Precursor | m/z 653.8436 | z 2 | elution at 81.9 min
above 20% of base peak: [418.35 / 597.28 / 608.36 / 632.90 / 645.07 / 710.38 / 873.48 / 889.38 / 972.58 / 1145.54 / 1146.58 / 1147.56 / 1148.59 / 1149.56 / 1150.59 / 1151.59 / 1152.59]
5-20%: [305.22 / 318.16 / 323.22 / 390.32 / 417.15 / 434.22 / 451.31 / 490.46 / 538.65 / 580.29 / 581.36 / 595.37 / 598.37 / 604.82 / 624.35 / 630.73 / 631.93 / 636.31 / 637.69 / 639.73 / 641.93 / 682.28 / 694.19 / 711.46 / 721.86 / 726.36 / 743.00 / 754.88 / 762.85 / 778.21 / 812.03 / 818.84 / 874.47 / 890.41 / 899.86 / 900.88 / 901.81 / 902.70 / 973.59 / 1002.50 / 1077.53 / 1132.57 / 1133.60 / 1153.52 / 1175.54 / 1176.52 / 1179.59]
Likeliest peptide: [TMTpro]-LYEYVC[Carbamidomethyl]R (99%)
Chemical formula: C53[13C]7H92N12[15N]2O16S | Calculated mass: 1305.6712 Da | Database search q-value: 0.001 | From protein: Synemin (Synm, G3V9G5) | Protein positions: 22-28 | Protein's organism: Rattus norvegicus | Precursor neutral mass: 1305.673 Da | Order not shown by the fragments: none
Annotation:
- 434.22: y3
- 597.28: y4
- 726.36: y5
- 889.38: y6
- 418.35: b1
- 581.36: b2
- 710.38: b3
- 873.48: b4
- 972.58: b5
- 1132.57: b6
- 318.16: y2-NH3
- 417.15: y3-NH3
- 580.29: y4-NH3
- 390.32: a1
- 682.28: a3
- 645.07: p-H2O^2
- 598.37: y4+i
- 711.46: b3+i
- 874.47: b4+i
- 890.41: y6+i
- 973.59: b5+i
- 1133.60: b6+i

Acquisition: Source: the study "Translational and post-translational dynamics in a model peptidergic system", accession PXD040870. Material from Rattus norvegicus was analysed. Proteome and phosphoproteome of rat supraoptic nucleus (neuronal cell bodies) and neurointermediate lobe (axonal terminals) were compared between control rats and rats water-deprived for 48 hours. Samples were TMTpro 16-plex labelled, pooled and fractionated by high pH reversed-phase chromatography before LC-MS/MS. Conditions of this sample: strain: Sprague Dawley; material: supraoptic nucleus (neuronal cell bodies); group: treatments mixed within TMT plex: control and 48 h water deprivation; fraction: 13. Proteolytic enzyme: trypsin. For these measurements the instrument was Orbitrap Fusion Lumos and fragmentation was done by CID. Expect fragment mass errors of up to 0.5 m/z.